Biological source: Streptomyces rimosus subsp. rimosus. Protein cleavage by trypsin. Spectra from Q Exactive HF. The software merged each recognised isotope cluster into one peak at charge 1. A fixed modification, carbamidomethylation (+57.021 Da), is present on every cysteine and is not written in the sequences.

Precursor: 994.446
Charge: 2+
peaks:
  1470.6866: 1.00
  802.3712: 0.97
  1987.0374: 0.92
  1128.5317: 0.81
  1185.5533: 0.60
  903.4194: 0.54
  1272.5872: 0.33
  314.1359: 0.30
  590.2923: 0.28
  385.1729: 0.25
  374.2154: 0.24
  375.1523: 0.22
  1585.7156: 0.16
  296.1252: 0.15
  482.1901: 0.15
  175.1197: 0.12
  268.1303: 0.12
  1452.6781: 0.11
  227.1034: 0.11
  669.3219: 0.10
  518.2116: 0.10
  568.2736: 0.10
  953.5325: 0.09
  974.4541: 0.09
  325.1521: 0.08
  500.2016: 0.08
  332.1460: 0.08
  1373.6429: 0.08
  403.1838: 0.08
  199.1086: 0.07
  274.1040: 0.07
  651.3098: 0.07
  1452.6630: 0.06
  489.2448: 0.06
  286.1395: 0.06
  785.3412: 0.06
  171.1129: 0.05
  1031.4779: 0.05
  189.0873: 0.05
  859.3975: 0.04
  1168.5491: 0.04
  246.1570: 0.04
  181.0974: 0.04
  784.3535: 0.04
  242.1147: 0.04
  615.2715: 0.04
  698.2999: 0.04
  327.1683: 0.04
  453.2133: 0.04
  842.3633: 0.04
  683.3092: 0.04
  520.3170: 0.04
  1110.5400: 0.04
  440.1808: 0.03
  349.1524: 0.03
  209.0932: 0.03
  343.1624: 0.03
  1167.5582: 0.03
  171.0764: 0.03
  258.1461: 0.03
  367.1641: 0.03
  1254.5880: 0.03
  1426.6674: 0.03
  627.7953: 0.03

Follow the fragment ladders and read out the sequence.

Precursor: m/z 994.446; charge: 2+; neutral mass: 1986.877 Da.

The y-ion series, read from the C-terminus, with a start of 19.018 (water plus a proton):
y1 175.1197: +156.1019 = R
y2 246.1570: +71.0373 = A
y3 374.2154: +128.0584 = Q
y4 489.2448: +115.0294 = D
y5 590.2923: +101.0475 = T
y7 802.3712: +212.0789 = a gap that may be D + P (this step gives no order)
y8 903.4194: +101.0482 = T
y9 974.4541: +71.0347 = A
y10 1031.4779: +57.0238 = G
y11 1128.5317: +97.0538 = P
y12 1185.5533: +57.0216 = G
y13 1272.5872: +87.0339 = S
y14 1373.6429: +101.0557 = T
y15 1470.6866: +97.0437 = P
y16 1585.7156: +115.0290 = D
Interval from the last y ion to the full peptide (MH+): 402.17 = a stretch that the mass alone does not identify

b-ion ladder, read starting at the N-terminus, from a single proton (1.007):
b ion 332.1460: +331.1387 = a stretch that the mass alone does not identify
b ion 403.1838: +71.0378 = A
b ion 518.2116: +115.0278 = D

So far the sequence reads [gap 331.1387]ADPTSGPGAT[gap 212.0789]TDQAR, with masses in place of the unread parts.

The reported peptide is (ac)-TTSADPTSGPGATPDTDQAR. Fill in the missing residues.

(ac)-TTS accounts for the 331.1387 gap (calc. 331.138).
PD accounts for the 212.0789 gap (calc. 212.080).
Its calculated mass is 1986.877 Da, and the precursor gives 1986.877.

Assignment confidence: near certain, 99%
Peaks accounted for: 175.1197 [y1]; 246.1570 [y2]; 374.2154 [y3]; 489.2448 [y4]; 590.2923 [y5]; 802.3712 [y7]; 903.4194 [y8]; 974.4541 [y9]; 1031.4779 [y10]; 1128.5317 [y11]; 1185.5533 [y12]; 1272.5872 [y13]; 1373.6429 [y14]; 1470.6866 [y15]; 1585.7156 [y16]; 332.1460 [b3]; 403.1838 [b4]; 518.2116 [b5]; 627.7953 [y13-H2O^2+]; 1452.6781 [y15-H2O]; 227.1034 [b2-H2O]; 314.1359 [b3-H2O]; 385.1729 [b4-H2O]; 500.2016 [b5-H2O]; 698.2999 [b7-H2O]; 785.3412 [b8-H2O]; 842.3633 [b9-H2O]; 171.0764 [int(TS-H2O)]; 171.1129 [int(PT-CO)]; 181.0974 [int(PT-H2O)]; 189.0873 [int(TS)]; 199.1086 [int(PT)]; 242.1147 [int(SGP)]; 268.1303 [int(PTS-H2O)]; 274.1040 [int(SAD)]; 286.1395 [int(PTS)]; 327.1683 [int(PGAT)]; 343.1624 [int(PTSG)]; 375.1523 [int(TSAD)]